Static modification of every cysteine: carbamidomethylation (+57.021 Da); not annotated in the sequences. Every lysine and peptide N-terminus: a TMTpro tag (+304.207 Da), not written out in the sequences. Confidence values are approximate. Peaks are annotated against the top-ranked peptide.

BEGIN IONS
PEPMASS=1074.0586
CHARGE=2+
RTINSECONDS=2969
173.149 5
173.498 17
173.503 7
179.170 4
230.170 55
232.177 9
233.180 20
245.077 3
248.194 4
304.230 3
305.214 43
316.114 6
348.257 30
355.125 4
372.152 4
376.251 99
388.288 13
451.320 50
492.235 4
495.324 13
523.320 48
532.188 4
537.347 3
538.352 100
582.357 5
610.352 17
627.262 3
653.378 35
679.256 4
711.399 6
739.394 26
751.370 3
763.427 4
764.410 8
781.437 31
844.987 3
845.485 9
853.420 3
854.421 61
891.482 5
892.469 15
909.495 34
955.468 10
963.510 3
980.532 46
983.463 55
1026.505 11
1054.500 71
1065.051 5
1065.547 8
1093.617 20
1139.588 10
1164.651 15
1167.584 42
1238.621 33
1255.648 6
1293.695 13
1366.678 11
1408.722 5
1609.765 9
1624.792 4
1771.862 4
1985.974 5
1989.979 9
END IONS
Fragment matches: 451.320 (y1+); 538.352 (y2+); 653.378 (y3+); 781.437 (y4+); 909.495 (y5+); 980.532 (y6+); 1093.617 (y7+); 1164.651 (y8+); 1293.695 (y9+); 1408.722 (y10+); 1624.792 (y12+); 1771.862 (y13+); 376.251 (b1+); 523.320 (b2+); 610.352 (b3+); 739.394 (b4+); 854.421 (b5+); 983.463 (b6+); 1054.500 (b7+); 1167.584 (b8+); 1238.621 (b9+); 1366.678 (b10+); 1609.765 (b12+); 763.427 (y4-H2O+); 764.410 (y4-NH3+); 891.482 (y5-H2O+); 892.469 (y5-NH3+); 963.510 (y6-NH3+); 348.257 (a1+); 495.324 (a2+); 582.357 (a3+); 711.399 (a4+); 955.468 (a6+); 1026.505 (a7+); 1139.588 (a8+); 1065.051 (p-H2O++); 1065.547 (p-NH3++); 245.077 (int ED); 316.114 (int DEA); 372.152 (int QQD); 305.214 (cleaved tag)
Putative peptide: AFSEDEALAQQDSK, 99%
Modified residues: only the fixed ones
Calculated mass: 2146.1039 Da
Error: -0.6 ppm
Intensity explained: 84%
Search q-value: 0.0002
Source protein: Rho GTPase-activating protein 39 (Arhgap39, A6HSD4)
Location: 597-610

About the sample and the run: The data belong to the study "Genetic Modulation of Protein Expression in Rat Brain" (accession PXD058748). The specimen is from Rattus norvegicus. Conditions of this sample: material: whole brain. For digestion, trypsin was used. Peptides were fragmented with HCD and the spectra were recorded on Orbitrap Fusion.